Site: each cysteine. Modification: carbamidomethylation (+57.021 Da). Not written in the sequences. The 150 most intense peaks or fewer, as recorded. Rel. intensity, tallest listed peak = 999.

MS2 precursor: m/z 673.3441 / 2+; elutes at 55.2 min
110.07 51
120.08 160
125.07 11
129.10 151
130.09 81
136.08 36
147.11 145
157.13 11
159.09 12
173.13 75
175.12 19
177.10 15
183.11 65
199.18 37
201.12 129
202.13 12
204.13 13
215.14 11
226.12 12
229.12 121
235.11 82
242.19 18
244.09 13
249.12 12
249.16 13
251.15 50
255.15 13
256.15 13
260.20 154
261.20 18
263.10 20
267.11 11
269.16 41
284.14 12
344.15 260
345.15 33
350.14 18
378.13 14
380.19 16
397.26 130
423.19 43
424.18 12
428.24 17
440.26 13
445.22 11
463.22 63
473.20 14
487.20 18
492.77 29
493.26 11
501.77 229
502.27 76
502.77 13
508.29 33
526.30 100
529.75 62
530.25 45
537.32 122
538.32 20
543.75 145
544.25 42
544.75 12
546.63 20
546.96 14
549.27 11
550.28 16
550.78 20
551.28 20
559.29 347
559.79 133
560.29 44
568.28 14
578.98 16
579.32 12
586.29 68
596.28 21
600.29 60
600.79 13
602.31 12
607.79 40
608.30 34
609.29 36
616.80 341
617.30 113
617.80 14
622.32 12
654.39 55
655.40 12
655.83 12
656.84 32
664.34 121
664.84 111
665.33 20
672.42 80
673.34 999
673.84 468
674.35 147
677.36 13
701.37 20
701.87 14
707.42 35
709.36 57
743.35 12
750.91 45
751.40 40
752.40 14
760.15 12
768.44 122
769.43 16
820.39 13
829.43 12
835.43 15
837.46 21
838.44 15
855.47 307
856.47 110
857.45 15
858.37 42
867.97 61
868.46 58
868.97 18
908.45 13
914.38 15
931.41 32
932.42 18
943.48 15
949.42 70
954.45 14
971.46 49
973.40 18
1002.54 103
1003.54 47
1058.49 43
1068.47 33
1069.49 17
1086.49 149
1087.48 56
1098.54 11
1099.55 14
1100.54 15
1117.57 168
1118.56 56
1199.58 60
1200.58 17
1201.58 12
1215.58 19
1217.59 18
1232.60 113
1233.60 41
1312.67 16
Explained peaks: immonium H at 110.07, immonium F at 120.08, y1-H2O+ at 129.10, y1-NH3+ at 130.09, y1+ at 147.11, a2+ at 201.12, a2+ iso1 at 202.13, b2+ at 229.12, int FS at 235.11, y2-H2O+ at 242.19, int HL at 251.15, y2+ at 260.20, y2+ iso1 at 261.20, int DF at 263.10, int EH at 267.11, b3+ at 344.15, b3+ iso1 at 345.15, int DFS at 350.14, int EHL at 380.19, y3+ at 397.26, y7++ at 428.24, b4-H2O+ at 473.20, y8-H2O++ at 492.77, y8-NH3++ at 493.26, y8++ at 501.77, y8++ iso1 at 502.27, y8++ iso2 at 502.77, y4-H2O+ at 508.29, y4+ at 526.30, b9++ at 543.75, b9++ iso1 at 544.25, b9++ iso2 at 544.75, y9-H2O++ at 550.28, y9-NH3++ at 550.78, y9-NH3++ iso1 at 551.28, y9++ at 559.29, y9++ iso1 at 559.79, y9++ iso2 at 560.29, b10++ at 600.29, b10++ iso1 at 600.79, y10-H2O++ at 607.79, y10-H2O++ iso1 at 608.30, y10++ at 616.80, y10++ iso1 at 617.30, y10++ iso2 at 617.80, y5+ at 654.39, y5+ iso1 at 655.40, prec-H2O++ at 664.34, prec-H2O++ iso1 at 664.84, prec-H2O++ iso2 at 665.33, prec++ at 673.34, prec++ iso1 at 673.84, prec++ iso2 at 674.35, y6+ at 768.44, b7+ at 820.39, y7-H2O+ at 837.46, y7-NH3+ at 838.44, y7+ at 855.47, b8-H2O+ at 931.41, b8-H2O+ iso1 at 932.42, b8+ at 949.42, y8+ at 1002.54, y8+ iso1 at 1003.54, a9+ at 1058.49, b9-H2O+ at 1068.47, b9+ at 1086.49, y9-H2O+ at 1099.55, y9-NH3+ at 1100.54, y9+ at 1117.57, y9+ iso1 at 1118.56, b10+ at 1199.58, b10+ iso1 at 1200.58, b10+ iso2 at 1201.58, y10-NH3+ at 1215.58, y10+ at 1232.60
Sequence: IDDFSNKEHLK (0.99)
Elemental formula: C59H92N16O20 | Precursor error: +4.7 ppm | Intensity explained: 77% | Cleavages seen: 10 of 10 | Protein match: N-acetylgalactosaminyltransferase 7 (GALNT7, Q86SF2) | Species: Homo sapiens | Precursor neutral mass: 1344.674 Da | Residues whose order the peaks leave open: none

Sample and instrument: Organism of origin: Homo sapiens. Fragment ions were generated by HCD.